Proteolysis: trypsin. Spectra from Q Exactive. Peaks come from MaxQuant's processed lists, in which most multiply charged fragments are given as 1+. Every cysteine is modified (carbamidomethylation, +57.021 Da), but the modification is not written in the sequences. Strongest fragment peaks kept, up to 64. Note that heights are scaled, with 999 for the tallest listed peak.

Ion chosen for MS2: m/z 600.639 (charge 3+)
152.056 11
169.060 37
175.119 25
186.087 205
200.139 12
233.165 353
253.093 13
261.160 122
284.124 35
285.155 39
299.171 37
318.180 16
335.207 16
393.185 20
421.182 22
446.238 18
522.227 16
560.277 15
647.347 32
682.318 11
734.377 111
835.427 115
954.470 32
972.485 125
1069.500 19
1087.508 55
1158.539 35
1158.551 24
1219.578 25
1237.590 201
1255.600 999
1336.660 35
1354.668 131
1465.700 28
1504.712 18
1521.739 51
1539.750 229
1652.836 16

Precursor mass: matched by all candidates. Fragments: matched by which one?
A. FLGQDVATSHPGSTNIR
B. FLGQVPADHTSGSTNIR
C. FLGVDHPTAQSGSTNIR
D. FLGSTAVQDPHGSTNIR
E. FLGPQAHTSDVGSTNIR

B (FLGQVPADHTSGSTNIR). Matched b and y ion counts: 8 for A, 14 for B, 7 for C, 6 for D and 6 for E.

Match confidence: very high
Ions assigned:
175.119: y1
647.347: y6
734.377: y7
835.427: y8
972.485: y9
1087.508: y10
1158.551: y11
1255.600: y12
1354.668: y13
1539.750: y15
1652.836: y16
261.160: b2
318.180: b3
446.238: b4
954.470: y9-H2O
1069.500: y10-H2O
1237.590: y12-H2O
1336.660: y13-H2O
1465.700: y14-NH3
1521.739: y15-H2O
233.165: a2
186.087: int GQ
253.093: int DH
284.124: int PAD
285.155: int GQV
299.171: int LGQ
421.182: int PADH
522.227: int PADHT